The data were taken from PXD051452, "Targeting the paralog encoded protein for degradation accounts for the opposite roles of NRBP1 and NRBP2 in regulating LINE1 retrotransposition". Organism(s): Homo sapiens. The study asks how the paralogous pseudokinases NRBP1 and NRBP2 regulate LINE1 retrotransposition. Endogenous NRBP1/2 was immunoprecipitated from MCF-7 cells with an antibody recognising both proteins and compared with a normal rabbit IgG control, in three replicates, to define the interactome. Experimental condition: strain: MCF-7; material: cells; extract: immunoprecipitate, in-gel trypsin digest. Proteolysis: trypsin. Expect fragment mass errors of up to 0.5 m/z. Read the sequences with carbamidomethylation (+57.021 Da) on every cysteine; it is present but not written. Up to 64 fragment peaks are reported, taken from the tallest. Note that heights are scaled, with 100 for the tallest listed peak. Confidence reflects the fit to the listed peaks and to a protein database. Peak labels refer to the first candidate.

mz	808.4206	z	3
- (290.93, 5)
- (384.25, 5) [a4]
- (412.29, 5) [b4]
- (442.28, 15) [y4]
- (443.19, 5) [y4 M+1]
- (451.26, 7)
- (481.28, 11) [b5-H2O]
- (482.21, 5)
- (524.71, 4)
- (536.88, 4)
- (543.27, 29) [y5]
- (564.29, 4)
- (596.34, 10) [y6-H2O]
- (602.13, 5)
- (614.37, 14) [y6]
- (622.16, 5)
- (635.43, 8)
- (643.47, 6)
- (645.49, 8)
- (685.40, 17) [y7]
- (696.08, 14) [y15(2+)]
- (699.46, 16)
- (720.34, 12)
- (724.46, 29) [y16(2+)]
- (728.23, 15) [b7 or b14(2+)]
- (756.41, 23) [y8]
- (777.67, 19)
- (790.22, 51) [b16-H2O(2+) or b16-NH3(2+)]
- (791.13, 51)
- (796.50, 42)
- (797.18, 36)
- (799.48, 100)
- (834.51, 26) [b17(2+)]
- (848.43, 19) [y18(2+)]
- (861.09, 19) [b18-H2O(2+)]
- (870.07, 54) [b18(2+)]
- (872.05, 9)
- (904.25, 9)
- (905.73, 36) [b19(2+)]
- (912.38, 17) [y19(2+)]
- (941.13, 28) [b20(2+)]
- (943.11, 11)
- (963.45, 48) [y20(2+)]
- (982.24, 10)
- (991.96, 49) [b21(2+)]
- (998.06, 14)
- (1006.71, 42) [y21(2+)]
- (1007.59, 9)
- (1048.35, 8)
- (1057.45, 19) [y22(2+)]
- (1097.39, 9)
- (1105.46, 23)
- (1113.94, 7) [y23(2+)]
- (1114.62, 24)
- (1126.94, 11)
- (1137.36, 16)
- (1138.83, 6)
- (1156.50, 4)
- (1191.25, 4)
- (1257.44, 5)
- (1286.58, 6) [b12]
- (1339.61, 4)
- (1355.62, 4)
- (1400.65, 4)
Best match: [+26.0157]-VANTSTQTM[+15.9949]GPRPAAAAAAATPAVR (0.85) / another sequence or form (0.15)
Calculated mass: 2422.2387 Da | Bonds covered: 14 of 24 | Protein match: Polyadenylate-binding protein 1 (PABPC1, P11940) | Position in protein: 482-506 | Observed mass: 2422.240 Da | Residues whose order the peaks leave open: V1-A2, T8-M9, P11-R12, P13-A17, P22-R25